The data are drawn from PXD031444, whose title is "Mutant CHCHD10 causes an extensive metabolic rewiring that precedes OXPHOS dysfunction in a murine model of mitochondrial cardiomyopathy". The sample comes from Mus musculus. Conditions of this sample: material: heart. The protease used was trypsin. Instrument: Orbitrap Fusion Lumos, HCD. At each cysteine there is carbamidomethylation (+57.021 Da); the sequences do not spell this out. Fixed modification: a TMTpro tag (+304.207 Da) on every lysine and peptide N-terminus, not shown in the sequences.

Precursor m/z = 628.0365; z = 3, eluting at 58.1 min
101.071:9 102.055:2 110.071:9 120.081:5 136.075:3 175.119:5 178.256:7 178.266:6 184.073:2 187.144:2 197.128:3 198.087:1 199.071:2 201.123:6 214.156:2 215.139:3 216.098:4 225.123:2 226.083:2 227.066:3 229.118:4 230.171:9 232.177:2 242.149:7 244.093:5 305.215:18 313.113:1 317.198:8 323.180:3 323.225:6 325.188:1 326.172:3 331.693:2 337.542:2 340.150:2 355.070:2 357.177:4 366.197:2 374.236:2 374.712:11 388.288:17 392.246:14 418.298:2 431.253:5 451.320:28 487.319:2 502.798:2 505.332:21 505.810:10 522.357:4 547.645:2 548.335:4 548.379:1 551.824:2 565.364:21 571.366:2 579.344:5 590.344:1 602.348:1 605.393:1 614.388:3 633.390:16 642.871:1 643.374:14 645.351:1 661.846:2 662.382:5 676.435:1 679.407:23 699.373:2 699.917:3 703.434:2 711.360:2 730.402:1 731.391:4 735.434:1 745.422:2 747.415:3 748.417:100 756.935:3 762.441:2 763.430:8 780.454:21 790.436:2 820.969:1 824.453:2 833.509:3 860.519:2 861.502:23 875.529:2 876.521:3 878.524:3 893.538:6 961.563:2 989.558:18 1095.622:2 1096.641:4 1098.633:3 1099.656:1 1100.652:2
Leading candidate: SLQDLQLTNNK (99%)
Modified residues: only the fixed ones
Chemical formula: C69[13C]14H142N18[15N]4O26
Calculated mass: 1881.0817 Da
Precursor error: +3.2 ppm
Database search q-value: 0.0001
Species: Mus musculus
Observed mass: 1881.088 Da
Stretches of unproven order: none
Fragment annotation: {"451.320": "y1", "565.364": "y2", "679.407": "y3", "780.454": "y4", "893.538": "y5", "392.246": "b1", "505.332": "b2", "633.390": "b3", "748.417": "b4", "861.502": "b5", "989.558": "b6", "548.335": "y2-NH3", "662.382": "y3-NH3", "331.693": "y3-NH3++", "762.441": "y4-H2O", "763.430": "y4-NH3", "875.529": "y5-H2O", "487.319": "b2-H2O", "730.402": "b4-H2O", "731.391": "b4-NH3", "605.393": "a3", "833.509": "a5", "961.563": "a6", "187.144": "int. LT-CO", "197.128": "int. LT-H2O", "198.087": "int. TN-H2O", "201.123": "int. DL-CO", "214.156": "int. LQ-CO", "215.139": "int. LT", "216.098": "int. TN", "229.118": "int. DL", "242.149": "int. LQ", "244.093": "int. QD", "357.177": "int. LQD", "101.071": "imm. Q", "305.215": "intact tag"}